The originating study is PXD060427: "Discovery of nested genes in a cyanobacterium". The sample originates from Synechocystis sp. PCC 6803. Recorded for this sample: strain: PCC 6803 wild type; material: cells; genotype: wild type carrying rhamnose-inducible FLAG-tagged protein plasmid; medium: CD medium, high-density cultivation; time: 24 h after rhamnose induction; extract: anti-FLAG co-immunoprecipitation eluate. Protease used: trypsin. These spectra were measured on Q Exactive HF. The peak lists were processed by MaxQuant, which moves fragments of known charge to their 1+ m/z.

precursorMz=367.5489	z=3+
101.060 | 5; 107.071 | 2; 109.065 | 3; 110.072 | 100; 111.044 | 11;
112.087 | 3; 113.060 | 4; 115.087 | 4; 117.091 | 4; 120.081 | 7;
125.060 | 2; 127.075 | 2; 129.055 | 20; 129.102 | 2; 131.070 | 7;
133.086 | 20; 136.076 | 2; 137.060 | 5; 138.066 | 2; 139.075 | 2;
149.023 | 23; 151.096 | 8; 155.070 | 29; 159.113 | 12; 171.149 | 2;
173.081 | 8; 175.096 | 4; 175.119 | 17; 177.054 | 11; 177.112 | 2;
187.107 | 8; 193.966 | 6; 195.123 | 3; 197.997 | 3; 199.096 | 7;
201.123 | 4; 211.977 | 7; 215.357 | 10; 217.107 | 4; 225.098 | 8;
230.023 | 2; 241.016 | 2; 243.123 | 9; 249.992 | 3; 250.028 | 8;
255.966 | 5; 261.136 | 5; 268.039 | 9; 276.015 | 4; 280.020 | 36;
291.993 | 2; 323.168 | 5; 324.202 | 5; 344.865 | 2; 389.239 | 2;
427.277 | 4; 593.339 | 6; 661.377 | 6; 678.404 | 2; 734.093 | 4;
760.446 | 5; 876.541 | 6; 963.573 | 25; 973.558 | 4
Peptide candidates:
1) HSVVSFIRR - 0.99
Theoretical neutral mass: 1099.6251 Da | Precursor error: -0.2 ppm | Share of listed intensity explained: 34% | Bonds covered: 5 of 8 | From protein: 1,4-alpha-glucan branching enzyme GlgB (glgB, P52981) | Location: 662-670 | Precursor neutral mass: 1099.625 Da | Order not shown by the fragments: S5-R8
Annotation: 110.072: Imm-H | 112.087: Imm-R-NH3 | 120.081: Imm-F | 175.119: y1+ | 225.098: b2+ | 389.239: y6++ | 427.277: y3-NH3+ | 661.377: y5-NH3+ | 678.404: y5+ | 760.446: y6-NH3+ | 876.541: y7+ | 963.573: y8+